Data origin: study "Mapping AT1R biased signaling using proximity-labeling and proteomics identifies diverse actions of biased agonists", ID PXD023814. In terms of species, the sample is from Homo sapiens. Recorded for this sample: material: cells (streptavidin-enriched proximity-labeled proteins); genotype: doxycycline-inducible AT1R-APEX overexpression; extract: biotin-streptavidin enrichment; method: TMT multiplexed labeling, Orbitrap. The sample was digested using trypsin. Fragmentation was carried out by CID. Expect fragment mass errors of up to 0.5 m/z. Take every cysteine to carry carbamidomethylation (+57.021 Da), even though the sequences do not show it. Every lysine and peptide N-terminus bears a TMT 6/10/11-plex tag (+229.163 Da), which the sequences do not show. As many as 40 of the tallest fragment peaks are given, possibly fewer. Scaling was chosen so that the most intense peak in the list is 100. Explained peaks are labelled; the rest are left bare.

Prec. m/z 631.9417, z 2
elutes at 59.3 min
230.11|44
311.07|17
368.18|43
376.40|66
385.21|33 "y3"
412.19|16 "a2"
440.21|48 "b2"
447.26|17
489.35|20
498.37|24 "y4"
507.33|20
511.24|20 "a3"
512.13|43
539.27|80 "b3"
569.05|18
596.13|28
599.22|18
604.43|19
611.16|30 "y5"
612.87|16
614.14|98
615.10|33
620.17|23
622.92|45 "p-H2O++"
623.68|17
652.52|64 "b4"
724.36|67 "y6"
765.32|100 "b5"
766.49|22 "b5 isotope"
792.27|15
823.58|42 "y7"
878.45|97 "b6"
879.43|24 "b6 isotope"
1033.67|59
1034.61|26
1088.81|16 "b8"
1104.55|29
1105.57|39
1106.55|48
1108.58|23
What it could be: {"PLVLLIPLR": 0.99}
Modifications: only the fixed ones
Elemental formula: C59[13C]4H112N13[15N]O12
Precursor mass error: -0.0 ppm
Share of listed intensity explained: 48%
Bonds covered: 6 of 8
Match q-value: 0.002
Measured neutral mass: 1261.869 Da
Residues the ladder does not order: P1-L2, P7-L8